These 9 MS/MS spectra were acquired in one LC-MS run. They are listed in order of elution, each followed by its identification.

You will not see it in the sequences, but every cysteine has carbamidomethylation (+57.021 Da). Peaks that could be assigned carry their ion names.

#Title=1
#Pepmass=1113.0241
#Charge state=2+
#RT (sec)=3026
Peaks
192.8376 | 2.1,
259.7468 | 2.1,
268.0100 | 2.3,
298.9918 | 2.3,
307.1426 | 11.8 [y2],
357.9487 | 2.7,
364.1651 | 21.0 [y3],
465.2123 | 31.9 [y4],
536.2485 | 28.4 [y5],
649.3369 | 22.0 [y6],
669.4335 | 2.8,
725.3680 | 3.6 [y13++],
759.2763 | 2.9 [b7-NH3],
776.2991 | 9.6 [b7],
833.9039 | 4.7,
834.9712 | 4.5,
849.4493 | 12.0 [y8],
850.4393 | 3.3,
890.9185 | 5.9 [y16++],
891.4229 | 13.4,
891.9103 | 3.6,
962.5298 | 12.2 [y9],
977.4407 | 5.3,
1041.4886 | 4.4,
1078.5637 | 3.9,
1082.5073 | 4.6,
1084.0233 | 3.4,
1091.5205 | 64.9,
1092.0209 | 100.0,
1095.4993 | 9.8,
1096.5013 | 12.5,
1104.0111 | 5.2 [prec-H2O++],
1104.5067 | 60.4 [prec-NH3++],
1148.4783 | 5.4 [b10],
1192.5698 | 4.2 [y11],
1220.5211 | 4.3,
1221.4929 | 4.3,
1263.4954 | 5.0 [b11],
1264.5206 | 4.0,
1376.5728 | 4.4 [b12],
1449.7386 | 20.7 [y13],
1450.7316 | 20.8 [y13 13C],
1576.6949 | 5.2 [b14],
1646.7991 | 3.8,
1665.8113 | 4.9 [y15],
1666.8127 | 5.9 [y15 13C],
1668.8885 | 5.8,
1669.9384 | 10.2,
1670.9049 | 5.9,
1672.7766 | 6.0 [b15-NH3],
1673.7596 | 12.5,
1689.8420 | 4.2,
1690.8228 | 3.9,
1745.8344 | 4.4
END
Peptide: [Carbamyl]-TKGDDTDTRDDISILATGCK - near certain, 99%
Protein match: TP53-binding protein 1 (TP53BP1, Q12888)

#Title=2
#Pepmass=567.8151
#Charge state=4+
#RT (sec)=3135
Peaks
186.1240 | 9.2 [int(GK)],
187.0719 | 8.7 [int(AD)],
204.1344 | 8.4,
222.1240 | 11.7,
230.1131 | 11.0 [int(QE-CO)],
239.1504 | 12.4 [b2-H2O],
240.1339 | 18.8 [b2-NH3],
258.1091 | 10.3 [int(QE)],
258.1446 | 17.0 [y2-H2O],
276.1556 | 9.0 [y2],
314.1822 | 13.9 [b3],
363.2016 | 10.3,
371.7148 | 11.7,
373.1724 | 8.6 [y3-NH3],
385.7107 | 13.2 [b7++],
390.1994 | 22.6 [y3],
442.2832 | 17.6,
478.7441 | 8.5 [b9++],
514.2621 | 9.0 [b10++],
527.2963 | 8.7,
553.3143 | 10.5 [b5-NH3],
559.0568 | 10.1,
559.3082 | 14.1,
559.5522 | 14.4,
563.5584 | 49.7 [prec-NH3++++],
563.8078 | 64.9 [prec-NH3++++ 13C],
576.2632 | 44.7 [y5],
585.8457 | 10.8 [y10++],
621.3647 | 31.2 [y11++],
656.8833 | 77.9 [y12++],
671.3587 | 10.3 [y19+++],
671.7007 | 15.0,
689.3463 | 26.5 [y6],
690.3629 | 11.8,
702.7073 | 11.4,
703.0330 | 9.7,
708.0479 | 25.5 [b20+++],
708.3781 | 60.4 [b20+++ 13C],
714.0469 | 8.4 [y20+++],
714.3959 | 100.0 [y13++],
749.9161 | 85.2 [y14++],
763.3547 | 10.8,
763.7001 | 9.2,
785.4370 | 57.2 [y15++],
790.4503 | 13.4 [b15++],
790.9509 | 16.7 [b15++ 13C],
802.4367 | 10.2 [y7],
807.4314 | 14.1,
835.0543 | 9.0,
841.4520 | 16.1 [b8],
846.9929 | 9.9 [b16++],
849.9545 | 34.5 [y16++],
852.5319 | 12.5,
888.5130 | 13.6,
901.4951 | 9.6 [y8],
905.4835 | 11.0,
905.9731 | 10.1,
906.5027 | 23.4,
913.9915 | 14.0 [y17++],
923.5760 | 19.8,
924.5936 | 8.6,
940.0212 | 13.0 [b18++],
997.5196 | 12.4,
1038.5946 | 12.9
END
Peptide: KQGKQEAADAALRVLIGENEK - near certain, 99%
Protein match: Double-stranded RNA-specific adenosine deaminase (ADAR, P55265)

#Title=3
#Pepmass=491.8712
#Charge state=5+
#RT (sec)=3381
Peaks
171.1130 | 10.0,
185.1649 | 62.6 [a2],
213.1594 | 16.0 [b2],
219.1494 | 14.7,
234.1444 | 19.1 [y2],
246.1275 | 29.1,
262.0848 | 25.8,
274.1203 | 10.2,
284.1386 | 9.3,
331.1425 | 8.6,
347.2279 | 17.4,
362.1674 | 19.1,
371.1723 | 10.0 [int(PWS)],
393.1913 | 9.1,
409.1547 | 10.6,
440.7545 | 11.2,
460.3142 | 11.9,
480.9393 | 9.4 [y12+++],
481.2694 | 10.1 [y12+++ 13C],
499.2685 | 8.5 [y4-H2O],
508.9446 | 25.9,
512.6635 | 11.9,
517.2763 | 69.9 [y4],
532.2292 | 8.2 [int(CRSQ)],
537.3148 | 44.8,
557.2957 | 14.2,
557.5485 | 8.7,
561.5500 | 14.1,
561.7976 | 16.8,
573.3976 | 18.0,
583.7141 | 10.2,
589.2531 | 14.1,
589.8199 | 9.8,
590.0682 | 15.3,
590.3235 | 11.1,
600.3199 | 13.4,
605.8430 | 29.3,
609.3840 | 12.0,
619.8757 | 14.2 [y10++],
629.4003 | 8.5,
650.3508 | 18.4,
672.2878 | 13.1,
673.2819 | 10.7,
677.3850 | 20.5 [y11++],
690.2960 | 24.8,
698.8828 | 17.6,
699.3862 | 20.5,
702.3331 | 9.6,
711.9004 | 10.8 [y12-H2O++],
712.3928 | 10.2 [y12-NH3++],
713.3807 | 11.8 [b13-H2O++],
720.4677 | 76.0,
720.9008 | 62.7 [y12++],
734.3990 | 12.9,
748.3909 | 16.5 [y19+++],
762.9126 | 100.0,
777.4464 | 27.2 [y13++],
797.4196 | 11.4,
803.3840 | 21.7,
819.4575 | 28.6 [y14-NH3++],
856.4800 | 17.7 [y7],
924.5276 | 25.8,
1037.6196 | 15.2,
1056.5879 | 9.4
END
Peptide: VLCRSQGTLSDLLRNPKPWSK - very likely, 90%

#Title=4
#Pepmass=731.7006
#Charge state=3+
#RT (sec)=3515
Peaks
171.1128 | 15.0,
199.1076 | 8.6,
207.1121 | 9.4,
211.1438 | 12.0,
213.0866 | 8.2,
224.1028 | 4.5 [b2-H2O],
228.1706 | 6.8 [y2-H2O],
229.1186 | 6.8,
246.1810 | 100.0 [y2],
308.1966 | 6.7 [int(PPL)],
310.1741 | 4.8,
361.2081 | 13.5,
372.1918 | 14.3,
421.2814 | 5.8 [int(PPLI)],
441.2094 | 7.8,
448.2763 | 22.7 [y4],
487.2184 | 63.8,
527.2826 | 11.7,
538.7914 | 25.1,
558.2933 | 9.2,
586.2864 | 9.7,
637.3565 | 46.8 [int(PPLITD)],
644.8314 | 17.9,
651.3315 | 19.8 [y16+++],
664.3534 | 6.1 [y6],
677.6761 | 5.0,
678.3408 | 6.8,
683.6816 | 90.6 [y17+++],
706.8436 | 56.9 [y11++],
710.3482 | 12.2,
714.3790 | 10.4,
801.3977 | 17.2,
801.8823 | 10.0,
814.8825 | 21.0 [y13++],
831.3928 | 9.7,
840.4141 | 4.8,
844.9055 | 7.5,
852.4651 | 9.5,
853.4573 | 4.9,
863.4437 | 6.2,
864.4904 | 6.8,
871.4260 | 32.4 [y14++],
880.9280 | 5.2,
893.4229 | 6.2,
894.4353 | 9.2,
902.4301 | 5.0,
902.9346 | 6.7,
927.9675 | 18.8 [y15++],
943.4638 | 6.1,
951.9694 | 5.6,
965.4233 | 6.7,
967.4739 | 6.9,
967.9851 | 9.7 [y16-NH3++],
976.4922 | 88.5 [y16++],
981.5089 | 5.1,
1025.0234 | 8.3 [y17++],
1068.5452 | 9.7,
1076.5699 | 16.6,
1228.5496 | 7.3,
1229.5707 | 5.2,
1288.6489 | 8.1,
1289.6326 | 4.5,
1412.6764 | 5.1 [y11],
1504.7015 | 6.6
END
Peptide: [Carbamyl]-TPPLITDYREYHTDTTVK - near certain, 99%
Protein match: DNA topoisomerase 2-alpha (TOP2A, P11388)

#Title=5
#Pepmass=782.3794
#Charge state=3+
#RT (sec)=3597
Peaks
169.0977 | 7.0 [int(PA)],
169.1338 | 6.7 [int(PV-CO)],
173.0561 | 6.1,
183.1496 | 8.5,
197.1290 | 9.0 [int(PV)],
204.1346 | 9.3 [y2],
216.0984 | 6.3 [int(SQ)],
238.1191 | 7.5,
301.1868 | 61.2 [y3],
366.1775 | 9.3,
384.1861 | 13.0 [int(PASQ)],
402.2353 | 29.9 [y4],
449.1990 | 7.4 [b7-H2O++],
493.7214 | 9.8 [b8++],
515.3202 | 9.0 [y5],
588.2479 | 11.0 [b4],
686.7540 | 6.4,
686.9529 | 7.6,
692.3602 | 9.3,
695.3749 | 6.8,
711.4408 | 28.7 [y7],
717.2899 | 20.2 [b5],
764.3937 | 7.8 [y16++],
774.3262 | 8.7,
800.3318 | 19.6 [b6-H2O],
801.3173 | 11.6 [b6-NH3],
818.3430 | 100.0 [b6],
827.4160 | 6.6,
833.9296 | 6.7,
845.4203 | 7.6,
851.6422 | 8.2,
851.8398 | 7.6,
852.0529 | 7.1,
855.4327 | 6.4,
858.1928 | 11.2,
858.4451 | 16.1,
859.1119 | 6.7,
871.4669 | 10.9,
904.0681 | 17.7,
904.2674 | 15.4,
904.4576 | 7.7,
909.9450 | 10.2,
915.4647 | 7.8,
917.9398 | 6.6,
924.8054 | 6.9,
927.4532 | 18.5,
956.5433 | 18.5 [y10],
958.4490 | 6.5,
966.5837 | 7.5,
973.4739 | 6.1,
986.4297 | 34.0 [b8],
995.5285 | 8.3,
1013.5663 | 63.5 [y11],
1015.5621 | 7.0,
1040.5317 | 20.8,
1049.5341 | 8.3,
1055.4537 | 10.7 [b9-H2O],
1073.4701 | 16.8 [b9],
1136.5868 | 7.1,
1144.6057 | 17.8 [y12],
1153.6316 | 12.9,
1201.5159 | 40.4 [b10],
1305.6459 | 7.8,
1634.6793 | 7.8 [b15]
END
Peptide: [Carbamyl]-SRWDETPASQMGGSTPVLTPGK - near certain, 99%
Protein match: Splicing factor 3B subunit 1 (SF3B1, O75533)

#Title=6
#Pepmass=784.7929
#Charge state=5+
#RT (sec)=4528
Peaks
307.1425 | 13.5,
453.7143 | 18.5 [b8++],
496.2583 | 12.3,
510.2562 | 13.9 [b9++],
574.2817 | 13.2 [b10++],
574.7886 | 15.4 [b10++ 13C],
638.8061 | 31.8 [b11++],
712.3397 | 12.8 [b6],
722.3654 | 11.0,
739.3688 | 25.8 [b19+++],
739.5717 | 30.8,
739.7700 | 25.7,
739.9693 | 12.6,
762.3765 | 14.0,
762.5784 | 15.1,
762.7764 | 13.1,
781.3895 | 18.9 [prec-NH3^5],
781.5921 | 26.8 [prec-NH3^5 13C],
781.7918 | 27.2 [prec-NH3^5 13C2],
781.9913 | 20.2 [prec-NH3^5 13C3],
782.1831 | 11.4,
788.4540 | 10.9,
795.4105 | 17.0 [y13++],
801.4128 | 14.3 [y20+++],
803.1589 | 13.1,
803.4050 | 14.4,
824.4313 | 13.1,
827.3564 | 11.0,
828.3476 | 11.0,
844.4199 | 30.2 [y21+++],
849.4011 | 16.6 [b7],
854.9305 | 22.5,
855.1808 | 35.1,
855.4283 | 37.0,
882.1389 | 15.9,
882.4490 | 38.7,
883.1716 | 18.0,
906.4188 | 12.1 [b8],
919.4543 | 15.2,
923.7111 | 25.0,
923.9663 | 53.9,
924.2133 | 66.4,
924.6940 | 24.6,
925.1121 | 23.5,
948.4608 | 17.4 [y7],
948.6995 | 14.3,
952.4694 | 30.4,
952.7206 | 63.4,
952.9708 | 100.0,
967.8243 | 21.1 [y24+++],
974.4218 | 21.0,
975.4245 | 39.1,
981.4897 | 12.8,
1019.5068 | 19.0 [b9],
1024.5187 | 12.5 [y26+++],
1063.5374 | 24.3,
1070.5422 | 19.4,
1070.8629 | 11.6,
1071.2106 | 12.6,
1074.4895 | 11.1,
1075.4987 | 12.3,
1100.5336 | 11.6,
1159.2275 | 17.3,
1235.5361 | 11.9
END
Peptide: IDFQHAHGLQELEFIRGHSDTEAARLCVDQWLK - very likely, 90%
Protein match: E3 SUMO-protein ligase ZNF451 (ZNF451, Q9Y4E5)

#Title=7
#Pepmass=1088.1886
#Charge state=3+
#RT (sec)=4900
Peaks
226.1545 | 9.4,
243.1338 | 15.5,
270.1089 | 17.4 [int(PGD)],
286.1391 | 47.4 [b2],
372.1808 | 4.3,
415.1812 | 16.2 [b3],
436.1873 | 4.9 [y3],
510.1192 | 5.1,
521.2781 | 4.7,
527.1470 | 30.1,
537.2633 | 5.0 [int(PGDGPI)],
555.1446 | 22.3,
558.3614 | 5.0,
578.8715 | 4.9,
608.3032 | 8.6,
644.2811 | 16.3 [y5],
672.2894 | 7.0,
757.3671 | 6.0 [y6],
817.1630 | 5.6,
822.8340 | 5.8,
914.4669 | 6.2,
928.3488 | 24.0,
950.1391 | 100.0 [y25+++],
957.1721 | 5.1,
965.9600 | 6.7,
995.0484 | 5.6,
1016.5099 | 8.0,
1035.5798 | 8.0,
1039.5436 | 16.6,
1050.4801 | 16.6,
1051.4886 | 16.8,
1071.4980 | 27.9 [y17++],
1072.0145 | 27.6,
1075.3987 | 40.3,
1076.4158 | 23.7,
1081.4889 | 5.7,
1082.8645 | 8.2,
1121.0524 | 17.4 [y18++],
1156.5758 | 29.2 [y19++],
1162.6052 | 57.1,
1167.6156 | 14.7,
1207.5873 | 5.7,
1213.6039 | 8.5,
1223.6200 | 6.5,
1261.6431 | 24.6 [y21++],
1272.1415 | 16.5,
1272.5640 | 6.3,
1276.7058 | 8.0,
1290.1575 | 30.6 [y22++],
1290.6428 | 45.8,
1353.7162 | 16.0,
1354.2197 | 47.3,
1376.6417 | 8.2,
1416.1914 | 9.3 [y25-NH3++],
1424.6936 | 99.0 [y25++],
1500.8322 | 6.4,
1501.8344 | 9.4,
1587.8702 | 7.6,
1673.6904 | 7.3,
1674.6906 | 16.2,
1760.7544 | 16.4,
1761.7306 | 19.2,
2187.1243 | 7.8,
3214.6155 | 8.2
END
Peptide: [Carbamyl]-ELEPGDGPIAVIVCPTRELCQQIHAECK - very likely, 90%
Protein match: ATP-dependent RNA helicase DDX42 (DDX42, Q86XP3)

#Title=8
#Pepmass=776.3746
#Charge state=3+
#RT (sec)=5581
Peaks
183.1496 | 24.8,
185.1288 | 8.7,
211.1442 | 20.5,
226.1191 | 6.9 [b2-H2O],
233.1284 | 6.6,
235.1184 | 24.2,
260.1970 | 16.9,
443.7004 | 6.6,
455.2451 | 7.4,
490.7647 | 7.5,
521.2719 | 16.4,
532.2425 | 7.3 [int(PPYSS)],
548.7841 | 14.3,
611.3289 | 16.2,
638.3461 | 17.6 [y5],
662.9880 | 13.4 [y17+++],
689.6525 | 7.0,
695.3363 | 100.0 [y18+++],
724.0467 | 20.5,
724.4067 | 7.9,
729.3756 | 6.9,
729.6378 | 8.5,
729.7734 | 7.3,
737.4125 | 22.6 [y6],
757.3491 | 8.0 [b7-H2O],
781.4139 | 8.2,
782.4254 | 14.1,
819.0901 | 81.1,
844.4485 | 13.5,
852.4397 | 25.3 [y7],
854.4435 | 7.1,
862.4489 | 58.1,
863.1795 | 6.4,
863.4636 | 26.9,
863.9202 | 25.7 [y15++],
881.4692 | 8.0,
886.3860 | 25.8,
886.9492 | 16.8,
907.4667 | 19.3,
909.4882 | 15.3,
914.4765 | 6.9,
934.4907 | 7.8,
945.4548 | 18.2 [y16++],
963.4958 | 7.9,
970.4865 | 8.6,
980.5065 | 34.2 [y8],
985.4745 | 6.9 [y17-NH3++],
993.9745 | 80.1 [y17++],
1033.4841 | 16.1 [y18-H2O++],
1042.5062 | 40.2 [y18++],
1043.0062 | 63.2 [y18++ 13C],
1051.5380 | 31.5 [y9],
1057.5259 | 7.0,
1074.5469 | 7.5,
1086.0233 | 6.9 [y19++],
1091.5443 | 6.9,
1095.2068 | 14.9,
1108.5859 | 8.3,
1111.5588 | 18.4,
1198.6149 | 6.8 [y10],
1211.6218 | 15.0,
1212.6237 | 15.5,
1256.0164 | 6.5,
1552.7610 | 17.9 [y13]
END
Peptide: [Carbamyl]-LSPPYSSPQEFAQDVGRMFK - near certain, 99%
Protein match: Transcription intermediary factor 1-beta (TRIM28, Q13263)

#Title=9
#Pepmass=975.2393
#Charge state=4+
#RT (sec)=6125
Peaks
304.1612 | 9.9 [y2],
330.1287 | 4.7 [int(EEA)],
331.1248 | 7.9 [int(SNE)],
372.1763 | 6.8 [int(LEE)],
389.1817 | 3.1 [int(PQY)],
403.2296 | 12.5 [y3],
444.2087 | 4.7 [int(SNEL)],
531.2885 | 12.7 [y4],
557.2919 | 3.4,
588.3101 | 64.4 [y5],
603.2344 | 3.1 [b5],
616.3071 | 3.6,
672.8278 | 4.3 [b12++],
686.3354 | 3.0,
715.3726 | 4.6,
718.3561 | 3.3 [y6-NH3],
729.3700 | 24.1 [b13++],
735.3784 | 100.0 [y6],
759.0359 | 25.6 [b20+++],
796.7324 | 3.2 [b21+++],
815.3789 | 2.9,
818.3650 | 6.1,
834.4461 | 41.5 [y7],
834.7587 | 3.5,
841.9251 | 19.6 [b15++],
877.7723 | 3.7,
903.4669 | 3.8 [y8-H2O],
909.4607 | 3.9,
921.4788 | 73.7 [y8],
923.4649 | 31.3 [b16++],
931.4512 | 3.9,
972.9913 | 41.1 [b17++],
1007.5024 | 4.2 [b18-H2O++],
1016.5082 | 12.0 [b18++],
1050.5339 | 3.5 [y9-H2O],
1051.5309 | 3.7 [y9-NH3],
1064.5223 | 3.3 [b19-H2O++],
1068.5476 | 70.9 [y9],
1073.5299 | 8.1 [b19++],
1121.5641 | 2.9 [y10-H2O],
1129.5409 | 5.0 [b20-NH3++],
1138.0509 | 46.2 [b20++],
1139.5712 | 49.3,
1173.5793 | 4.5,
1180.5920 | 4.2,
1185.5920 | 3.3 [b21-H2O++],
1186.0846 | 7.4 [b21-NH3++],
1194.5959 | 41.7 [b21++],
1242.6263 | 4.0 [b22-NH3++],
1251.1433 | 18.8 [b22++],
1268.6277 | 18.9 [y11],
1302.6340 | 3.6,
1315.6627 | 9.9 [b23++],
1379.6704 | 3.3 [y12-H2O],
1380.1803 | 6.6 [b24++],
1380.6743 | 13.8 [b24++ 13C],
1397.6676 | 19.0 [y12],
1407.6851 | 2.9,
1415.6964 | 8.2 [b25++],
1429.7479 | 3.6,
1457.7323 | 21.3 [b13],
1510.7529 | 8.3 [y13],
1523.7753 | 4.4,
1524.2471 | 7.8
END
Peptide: FACHSASLTVRNLPQYVSNELLEEAFSVFGQVER - near certain, 99%
Protein match: Non-POU domain-containing octamer-binding protein (NONO, Q15233)

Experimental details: The sample material stems from Homo sapiens. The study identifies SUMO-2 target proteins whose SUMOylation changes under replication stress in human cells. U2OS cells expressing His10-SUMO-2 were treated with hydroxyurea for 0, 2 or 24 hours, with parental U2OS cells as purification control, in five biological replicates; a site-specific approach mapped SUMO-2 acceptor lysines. Experimental condition: strain: U2OS; treatment: hydroxyurea; time: 24 h; extract: His10-SUMO-2 conjugate purification (denaturing). Proteins were cut into peptides with trypsin. For these spectra the fragmentation method was HCD.